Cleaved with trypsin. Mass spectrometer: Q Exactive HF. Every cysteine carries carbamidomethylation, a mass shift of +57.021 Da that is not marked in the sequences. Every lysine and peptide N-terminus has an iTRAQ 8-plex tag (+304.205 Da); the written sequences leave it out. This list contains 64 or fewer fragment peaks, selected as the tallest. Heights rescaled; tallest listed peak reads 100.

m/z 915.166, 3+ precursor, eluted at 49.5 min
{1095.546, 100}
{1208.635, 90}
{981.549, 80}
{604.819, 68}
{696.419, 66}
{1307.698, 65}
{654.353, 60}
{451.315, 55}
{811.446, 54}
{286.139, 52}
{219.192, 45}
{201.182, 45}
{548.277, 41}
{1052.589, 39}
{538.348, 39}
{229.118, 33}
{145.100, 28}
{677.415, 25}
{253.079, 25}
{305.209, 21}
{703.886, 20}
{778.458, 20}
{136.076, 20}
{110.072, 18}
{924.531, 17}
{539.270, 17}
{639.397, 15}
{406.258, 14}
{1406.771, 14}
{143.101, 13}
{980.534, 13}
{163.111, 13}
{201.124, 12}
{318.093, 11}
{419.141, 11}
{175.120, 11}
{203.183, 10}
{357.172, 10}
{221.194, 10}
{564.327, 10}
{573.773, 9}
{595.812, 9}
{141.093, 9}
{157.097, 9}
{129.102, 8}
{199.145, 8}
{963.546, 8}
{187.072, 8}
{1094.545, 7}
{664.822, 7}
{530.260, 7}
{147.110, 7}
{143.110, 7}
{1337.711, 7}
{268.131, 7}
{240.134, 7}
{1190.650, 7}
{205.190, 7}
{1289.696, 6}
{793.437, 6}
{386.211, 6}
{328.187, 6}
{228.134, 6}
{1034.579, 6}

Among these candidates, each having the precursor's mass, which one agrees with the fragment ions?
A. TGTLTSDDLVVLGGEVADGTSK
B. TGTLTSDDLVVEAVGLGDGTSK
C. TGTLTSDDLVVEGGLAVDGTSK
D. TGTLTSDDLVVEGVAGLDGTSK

Answer: D

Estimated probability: 99%
Annotated peaks: b8 at 1095.546, b9 at 1208.635, y7 at 981.549, y4 at 696.419, b10 at 1307.698, y1 at 451.315, y5 at 811.446, int(VEG) at 286.139, y8 at 1052.589, y2 at 538.348, int(DL) at 229.118, b4 at 677.415, b5 at 778.458, y6 at 924.531, y3 at 639.397, b1 at 406.258, b11 at 1406.771, b7 at 980.534, int(DL-CO) at 201.124, int(SDD) at 318.093, int(TSDD) at 419.141, b3 at 564.327, int(GV) at 157.097, int(GV-CO) at 129.102, int(VV) at 199.145, y7-H2O at 963.546, int(EG) at 187.072, y11 at 1337.711, int(VEG-H2O) at 268.131, y10-H2O at 1190.650, b10-H2O at 1289.696, y5-H2O at 793.437, int(DLV) at 328.187, int(GVA) at 228.134, y8-H2O at 1034.579